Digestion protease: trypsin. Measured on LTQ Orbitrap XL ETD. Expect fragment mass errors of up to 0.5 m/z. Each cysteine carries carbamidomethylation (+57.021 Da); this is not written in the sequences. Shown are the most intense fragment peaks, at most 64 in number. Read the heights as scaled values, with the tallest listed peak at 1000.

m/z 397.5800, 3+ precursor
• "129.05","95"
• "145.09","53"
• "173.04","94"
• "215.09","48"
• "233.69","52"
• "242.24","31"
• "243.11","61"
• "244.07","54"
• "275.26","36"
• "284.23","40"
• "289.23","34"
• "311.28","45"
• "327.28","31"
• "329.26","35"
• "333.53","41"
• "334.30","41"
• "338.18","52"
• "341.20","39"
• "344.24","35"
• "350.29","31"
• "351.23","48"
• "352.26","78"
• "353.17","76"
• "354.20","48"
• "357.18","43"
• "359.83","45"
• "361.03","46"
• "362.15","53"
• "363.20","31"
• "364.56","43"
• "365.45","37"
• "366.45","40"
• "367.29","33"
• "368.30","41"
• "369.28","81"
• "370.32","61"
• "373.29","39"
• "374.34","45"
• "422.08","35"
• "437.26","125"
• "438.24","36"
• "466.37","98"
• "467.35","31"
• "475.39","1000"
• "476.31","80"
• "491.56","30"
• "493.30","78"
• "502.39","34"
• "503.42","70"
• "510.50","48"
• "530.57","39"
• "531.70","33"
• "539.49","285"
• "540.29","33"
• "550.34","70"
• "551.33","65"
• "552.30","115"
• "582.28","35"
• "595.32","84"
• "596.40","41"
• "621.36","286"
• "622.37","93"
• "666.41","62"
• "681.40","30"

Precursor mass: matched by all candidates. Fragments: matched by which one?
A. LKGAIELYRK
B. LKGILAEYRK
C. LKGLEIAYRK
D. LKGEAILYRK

B - LKGILAEYRK. Compare the matched b and y ions: 7 for A, 9 for B, 7 for C and 7 for D.

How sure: 0.98
Peak labels:
- 475.39: y8++
- 539.49: y9++
- 466.37: y3
- 129.05: y1-H2O
- 595.32: y4
- 666.41: y5
- 467.35: y3 isotope
- 242.24: b2